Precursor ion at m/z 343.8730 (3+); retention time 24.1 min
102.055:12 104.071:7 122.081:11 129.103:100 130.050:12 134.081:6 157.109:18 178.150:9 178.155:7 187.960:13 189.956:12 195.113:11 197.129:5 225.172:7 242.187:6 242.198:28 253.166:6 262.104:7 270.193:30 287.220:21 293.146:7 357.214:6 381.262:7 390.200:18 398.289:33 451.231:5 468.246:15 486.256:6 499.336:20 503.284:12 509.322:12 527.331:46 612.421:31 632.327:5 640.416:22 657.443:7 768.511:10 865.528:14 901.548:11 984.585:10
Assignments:
262.104  y2+ +DQ
390.200  y3+ +K
503.284  y4+ +L
632.327  y5+ +E
270.193  b2+ +RL
398.289  b3+ +K
527.331  b4+ +E
640.416  b5+ +L
768.511  b6+ +K
130.050  y1-NH3+
486.256  y4-NH3+
253.166  b2-NH3+
381.262  b3-NH3+
509.322  b4-H2O+
865.528  b7-H2O+
242.198  a2+
499.336  a4+
612.421  a5+
242.187  int(LK)
357.214  int(LKD)
102.055  imm(E)
Assignment: RLKELKDQ
Conf.: confident, 99%
Elemental formula: C44H80N14O14
Calculated mass: 1028.5978 Da
Precursor mass error: -0.7 ppm
Share of listed intensity explained: 55%
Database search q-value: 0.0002
Order not shown by the fragments: R1-L2, D7-Q8

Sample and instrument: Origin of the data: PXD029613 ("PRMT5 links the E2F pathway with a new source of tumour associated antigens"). The biological source of the sample is Homo sapiens. The sample: strain: HCT116; material: colon cancer cells. The samples were not digested with a protease. The mass spectrometer used for acquisition was Orbitrap Fusion Lumos.